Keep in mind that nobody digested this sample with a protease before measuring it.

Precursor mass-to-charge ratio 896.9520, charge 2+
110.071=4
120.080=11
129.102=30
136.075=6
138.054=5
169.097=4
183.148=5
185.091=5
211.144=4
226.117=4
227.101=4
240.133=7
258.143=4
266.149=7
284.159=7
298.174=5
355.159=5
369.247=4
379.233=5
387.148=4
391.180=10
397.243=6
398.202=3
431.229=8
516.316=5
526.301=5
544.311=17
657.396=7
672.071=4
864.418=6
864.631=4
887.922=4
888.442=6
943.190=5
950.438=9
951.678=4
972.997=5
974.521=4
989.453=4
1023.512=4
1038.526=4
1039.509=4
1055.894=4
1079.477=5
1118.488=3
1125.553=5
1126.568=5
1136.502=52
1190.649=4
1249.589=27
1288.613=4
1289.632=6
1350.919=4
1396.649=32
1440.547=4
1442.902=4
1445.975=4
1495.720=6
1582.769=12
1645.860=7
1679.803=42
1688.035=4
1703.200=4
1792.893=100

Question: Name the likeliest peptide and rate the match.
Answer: {"IPSVFIGESSANSLKDE": "99%"}

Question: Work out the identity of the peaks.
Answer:
- 120.08: immonium F
- 183.15: a2
- 185.09: PS internal
- 211.14: b2
- 266.15: PSV-H2O internal
- 284.16: PSV internal
- 298.17: b3
- 369.25: a4
- 379.23: b4-H2O
- 391.18: y3
- 397.24: b4
- 431.23: PSVF internal
- 516.32: a5
- 526.30: b5-H2O
- 544.31: b5
- 657.40: b6
- 888.44: precursor-NH3^2
- 950.44: y9
- 1079.48: y10
- 1118.49: y11-H2O
- 1136.50: y11
- 1249.59: y12
- 1289.63: b13
- 1396.65: y13
- 1495.72: y14
- 1679.80: y16
- 1792.89: precursor

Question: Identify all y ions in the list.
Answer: y3, y9, y10, y11, y12, y13, y14 and y16.